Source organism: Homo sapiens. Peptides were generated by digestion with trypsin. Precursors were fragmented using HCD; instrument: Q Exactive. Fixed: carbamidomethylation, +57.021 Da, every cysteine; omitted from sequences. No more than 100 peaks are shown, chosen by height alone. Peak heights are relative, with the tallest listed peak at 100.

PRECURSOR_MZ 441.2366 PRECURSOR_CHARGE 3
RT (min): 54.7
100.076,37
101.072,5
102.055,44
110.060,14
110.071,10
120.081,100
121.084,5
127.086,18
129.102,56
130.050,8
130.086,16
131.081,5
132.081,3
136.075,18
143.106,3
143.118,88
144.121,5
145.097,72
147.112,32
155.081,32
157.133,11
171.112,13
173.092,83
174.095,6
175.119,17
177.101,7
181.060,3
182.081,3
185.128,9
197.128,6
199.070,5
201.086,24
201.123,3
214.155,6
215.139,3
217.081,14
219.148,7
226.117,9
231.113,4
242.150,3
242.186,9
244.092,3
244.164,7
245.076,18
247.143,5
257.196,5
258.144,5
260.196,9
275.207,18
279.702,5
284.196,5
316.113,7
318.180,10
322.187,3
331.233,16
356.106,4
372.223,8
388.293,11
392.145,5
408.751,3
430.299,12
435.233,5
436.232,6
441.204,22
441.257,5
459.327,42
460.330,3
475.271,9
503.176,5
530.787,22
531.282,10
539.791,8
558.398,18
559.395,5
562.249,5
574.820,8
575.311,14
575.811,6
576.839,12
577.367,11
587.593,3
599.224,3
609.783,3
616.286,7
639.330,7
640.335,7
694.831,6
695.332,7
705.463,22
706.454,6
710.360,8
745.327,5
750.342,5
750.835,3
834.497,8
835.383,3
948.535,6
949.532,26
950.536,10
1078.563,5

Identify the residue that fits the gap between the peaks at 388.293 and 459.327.
The observed gap, 71.034, agrees with the residue mass of alanine (A), 71.037.

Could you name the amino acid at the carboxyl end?
K (lysine).

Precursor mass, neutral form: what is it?
In daltons, 1320.688, from (m/z − 1.00728) × 3.

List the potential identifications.
- ATAEN[+0.9840]EFVALKK - very strong, 99%

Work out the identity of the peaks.
ion	m/z
y1+	147.112
y2+	275.207
y3+	388.293
y4+	459.327
y5+	558.398
y5++	279.702
y6+	705.463
y8+	949.532
y8++	475.271
y9++	539.791
y10++	575.311
b2+	173.092
y1-H2O+	129.102
y1-NH3+	130.086
y2-H2O+	257.196
y7-H2O++	408.751
y9-H2O++	530.787
y9-NH3++	531.282
b2-H2O+	155.081
b3-H2O+	226.117
b6-H2O+	599.224
a2+	145.097
p-H2O+++	435.233
int. VA-CO	143.118
int. AL-CO	157.133
int. VA	171.112
int. AL	185.128
int. AE	201.086
int. EN[+0.9840]-CO	217.081
int. FV-CO	219.148
int. LK	242.186
int. EN[+0.9840]	245.076
int. FV	247.143
int. VAL	284.196
int. AEN[+0.9840]	316.113
int. FVA	318.180
int. N[+0.9840]EF	392.145
E immonium	102.055
F immonium	120.081
F immonium 13C	121.084
int. VA-CO 13C	144.121
b2+ 13C	174.095
y4+ 13C	460.330
y10++ 13C	575.811
y8+ 13C	950.536

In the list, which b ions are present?
b2.

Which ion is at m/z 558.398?
Identity of m/z 558.398: y5+ - the last 5 residues (VALKK), charge 1+.